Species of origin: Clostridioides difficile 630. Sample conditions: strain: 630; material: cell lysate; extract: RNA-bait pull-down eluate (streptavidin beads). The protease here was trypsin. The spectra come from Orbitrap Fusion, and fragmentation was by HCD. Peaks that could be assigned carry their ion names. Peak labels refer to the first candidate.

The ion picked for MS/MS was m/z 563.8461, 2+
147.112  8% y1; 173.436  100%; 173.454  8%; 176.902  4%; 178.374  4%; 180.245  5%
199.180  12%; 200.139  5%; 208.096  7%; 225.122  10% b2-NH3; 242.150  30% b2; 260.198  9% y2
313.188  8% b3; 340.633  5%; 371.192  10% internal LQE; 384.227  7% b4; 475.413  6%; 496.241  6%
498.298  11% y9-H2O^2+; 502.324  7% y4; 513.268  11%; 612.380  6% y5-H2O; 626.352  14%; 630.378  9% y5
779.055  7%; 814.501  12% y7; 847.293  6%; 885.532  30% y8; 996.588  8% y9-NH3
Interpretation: LQAALQELIK [99%]
PTMs: none | Chemical formula: C51H91N13O15 | Theoretical neutral mass: 1125.6758 Da | Matched intensity: 45% | Cleavages seen: 7 of 9 | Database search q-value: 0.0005 | Source protein: Transcriptional regulator, RpiR family (CD630_20480, Q188B6) | Position in protein: 76-85 | Taxon: Clostridioides difficile | Observed mass: 1125.678 Da